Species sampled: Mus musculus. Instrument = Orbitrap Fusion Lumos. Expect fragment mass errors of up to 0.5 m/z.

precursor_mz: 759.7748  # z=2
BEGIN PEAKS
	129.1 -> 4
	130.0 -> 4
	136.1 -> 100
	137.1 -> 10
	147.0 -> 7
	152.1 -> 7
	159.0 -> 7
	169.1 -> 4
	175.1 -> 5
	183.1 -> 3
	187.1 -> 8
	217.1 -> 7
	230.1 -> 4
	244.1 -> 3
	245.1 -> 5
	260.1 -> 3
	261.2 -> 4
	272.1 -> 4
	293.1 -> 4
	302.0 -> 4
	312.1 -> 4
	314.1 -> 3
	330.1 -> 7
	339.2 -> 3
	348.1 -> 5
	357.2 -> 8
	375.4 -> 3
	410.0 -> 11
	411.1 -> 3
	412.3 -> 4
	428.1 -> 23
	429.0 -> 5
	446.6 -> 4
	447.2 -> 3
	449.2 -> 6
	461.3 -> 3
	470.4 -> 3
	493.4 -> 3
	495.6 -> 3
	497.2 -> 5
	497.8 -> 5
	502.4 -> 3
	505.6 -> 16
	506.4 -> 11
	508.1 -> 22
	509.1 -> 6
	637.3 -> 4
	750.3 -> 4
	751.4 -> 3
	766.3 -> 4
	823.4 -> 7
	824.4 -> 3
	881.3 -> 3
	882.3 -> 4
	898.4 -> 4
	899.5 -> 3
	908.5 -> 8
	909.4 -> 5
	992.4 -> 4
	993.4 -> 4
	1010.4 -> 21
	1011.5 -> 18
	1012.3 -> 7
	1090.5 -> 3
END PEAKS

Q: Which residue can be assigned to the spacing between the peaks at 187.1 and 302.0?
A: Subtraction gives 114.9, which matches the residue mass of aspartate (D) (115.0).

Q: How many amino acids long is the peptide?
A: The peptide is 14 residues long.

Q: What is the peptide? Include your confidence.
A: DADES(+79.97)PGS(+79.97)GDAPLK 99%

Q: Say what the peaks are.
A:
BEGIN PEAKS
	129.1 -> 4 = y1-H2O
	130.0 -> 4 = ?
	136.1 -> 100 = ?
	137.1 -> 10 = ?
	147.0 -> 7 = y1
	152.1 -> 7 = ?
	159.0 -> 7 = a2
	169.1 -> 4 = b2-H2O
	175.1 -> 5 = ?
	183.1 -> 3 = ?
	187.1 -> 8 = b2
	217.1 -> 7 = ?
	230.1 -> 4 = ?
	244.1 -> 3 = ?
	245.1 -> 5 = ?
	260.1 -> 3 = y2
	261.2 -> 4 = ?
	272.1 -> 4 = ?
	293.1 -> 4 = ?
	302.0 -> 4 = b3
	312.1 -> 4 = ?
	314.1 -> 3 = ?
	330.1 -> 7 = ?
	339.2 -> 3 = y3-H2O
	348.1 -> 5 = ?
	357.2 -> 8 = y3
	375.4 -> 3 = ?
	410.0 -> 11 = y4-H2O
	411.1 -> 3 = y4-H2O iso1
	412.3 -> 4 = ?
	428.1 -> 23 = y4
	429.0 -> 5 = y4 iso1
	446.6 -> 4 = ?
	447.2 -> 3 = ?
	449.2 -> 6 = ?
	461.3 -> 3 = ?
	470.4 -> 3 = ?
	493.4 -> 3 = ?
	495.6 -> 3 = ?
	497.2 -> 5 = ?
	497.8 -> 5 = ?
	502.4 -> 3 = ?
	505.6 -> 16 = ?
	506.4 -> 11 = ?
	508.1 -> 22 = ?
	509.1 -> 6 = ?
	637.3 -> 4 = ?
	750.3 -> 4 = y7-NH3
	751.4 -> 3 = ?
	766.3 -> 4 = ?
	823.4 -> 7 = y9-H3PO4
	824.4 -> 3 = ?
	881.3 -> 3 = ?
	882.3 -> 4 = ?
	898.4 -> 4 = ?
	899.5 -> 3 = ?
	908.5 -> 8 = ?
	909.4 -> 5 = ?
	992.4 -> 4 = ?
	993.4 -> 4 = ?
	1010.4 -> 21 = ?
	1011.5 -> 18 = ?
	1012.3 -> 7 = ?
	1090.5 -> 3 = ?
END PEAKS

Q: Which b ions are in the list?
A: b2 and b3.

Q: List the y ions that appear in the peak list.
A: y1, y2, y3 and y4.

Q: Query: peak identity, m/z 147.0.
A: mz=147.0; ion=y1; description=the last residue (K), charge 1+